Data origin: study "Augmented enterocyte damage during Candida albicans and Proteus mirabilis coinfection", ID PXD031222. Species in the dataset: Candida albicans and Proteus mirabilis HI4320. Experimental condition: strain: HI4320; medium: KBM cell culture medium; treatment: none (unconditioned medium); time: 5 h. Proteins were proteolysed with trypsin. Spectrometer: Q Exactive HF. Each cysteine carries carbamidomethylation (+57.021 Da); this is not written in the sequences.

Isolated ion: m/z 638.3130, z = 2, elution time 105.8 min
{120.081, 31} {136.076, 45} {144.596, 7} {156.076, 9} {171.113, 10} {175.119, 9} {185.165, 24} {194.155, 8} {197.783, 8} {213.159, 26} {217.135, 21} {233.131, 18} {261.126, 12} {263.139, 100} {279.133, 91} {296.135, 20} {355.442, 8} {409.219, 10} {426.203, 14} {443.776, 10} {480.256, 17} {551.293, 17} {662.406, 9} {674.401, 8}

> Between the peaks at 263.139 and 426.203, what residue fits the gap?
Measured gap 163.064 versus residue mass 163.063: a match to tyrosine (Y).

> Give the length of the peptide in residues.
The peptide is 12 residues long.

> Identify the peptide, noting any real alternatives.
GTHLAAPAMYPF
Match confidence: 99%
Other possibilities: nothing close

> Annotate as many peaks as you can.
263.139 = y2 +PF, 426.203 = y3 +Y, 296.135 = b3 +GTH, 409.219 = b4 +L, 480.256 = b5 +A, 551.293 = b6 +A, 120.081 = Imm-F, 136.076 = Imm-Y

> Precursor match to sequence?
A theoretical m/z of 638.3132 puts the error at -0.3 ppm.

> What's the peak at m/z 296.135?
What appears at m/z 296.135 is b3, namely the first 3 residues (GTH), charge 1+.

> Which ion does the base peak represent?
At m/z 263.139 the ion is y2, which denotes the last 2 residues (PF), charge 1+.